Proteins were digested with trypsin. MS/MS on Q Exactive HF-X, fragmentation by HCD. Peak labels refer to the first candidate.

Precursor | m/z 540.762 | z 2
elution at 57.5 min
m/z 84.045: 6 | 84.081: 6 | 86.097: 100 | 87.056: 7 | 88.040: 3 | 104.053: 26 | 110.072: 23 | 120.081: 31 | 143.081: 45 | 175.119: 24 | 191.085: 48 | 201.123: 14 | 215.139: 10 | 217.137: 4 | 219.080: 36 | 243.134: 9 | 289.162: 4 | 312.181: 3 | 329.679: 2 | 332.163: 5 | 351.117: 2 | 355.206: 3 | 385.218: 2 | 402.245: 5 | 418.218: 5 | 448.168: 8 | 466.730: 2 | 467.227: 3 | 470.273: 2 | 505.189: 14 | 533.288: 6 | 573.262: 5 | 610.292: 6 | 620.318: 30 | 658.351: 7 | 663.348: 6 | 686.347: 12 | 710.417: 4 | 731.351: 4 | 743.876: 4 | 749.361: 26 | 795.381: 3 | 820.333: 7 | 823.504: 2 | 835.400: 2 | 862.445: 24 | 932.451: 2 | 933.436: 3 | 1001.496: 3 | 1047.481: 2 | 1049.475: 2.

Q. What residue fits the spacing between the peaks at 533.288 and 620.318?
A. Observed difference: 87.030. Matching residue: serine (S). Residue mass: 87.032.

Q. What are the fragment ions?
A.
175.119: y1
289.162: y2
402.245: y3
533.288: y4
620.318: y5
749.361: y6
862.445: y7
219.080: b2
332.163: b3
385.218: y3-NH3
731.351: y6-H2O
191.085: a2
215.139: internal LE-CO
243.134: internal LE
84.045: immonium E-H2O
86.097: immonium L/I
87.056: immonium N
104.053: immonium M

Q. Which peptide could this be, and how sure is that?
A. SMLESMLNR, 99%

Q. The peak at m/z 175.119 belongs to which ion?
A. m/z 175.119, ion y1, the last residue (R), charge 1+.

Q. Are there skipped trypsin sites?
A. There are none.